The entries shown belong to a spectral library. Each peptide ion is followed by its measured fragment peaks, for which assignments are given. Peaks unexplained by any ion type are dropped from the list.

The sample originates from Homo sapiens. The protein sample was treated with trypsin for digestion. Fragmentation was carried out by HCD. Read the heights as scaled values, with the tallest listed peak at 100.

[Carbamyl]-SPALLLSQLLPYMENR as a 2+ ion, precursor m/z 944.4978
Peak: 282.180 / 13 <int. PAL>
Peak: 289.161 / 7 <y2>
Peak: 299.134 / 22 <b3>
Peak: 395.264 / 13 <int. PALL>
Peak: 412.218 / 34 <b4>
Peak: 418.203 / 5 <y3>
Peak: 508.347 / 8 <int. PALLL>
Peak: 525.302 / 32 <b5>
Peak: 549.242 / 4 <y4>
Peak: 595.381 / 8 <int. PALLLS>
Peak: 638.385 / 18 <b6>
Peak: 725.417 / 6 <b7>
Peak: 809.359 / 100 <y6>
Peak: 922.442 / 37 <y7>
Peak: 966.560 / 15 <b9>
Peak: 1035.526 / 20 <y8>
Peak: 1163.585 / 12 <y9>
Peak: 1250.617 / 33 <y10>
Peak: 1363.701 / 19 <y11>
Peak: 1476.785 / 8 <y12>
Peak: 1477.790 / 8 <y12 M+1>
Confidence in the match: confident

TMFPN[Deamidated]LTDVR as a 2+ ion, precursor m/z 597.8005
Peak: 120.082 / 18 <immonium F>
Peak: 175.121 / 5 <y1>
Peak: 185.093 / 2 <int. PN[Deamidated]-CO>
Peak: 205.102 / 49 <a2>
Peak: 213.089 / 5 <int. PN[Deamidated]>
Peak: 217.135 / 3 <int. FP-CO>
Peak: 233.097 / 49 <b2>
Peak: 245.130 / 2 <int. FP>
Peak: 274.190 / 43 <y2>
Peak: 326.176 / 2 <int. PN[Deamidated]L>
Peak: 360.156 / 2 <int. FPN[Deamidated]>
Peak: 380.168 / 4 <b3>
Peak: 389.219 / 2 <y3>
Peak: 399.216 / 2 <y7-H2O^2>
Peak: 408.220 / 24 <y7^2>
Peak: 473.240 / 2 <y4-NH3>
Peak: 481.755 / 14 <y8^2>
Peak: 490.267 / 5 <y4>
Peak: 542.251 / 8 <int. PN[Deamidated]LTD>
Peak: 603.351 / 21 <y5>
Peak: 718.379 / 18 <y6>
Peak: 815.433 / 100 <y7>
Peak: 962.503 / 32 <y8>
Confidence in the match: confident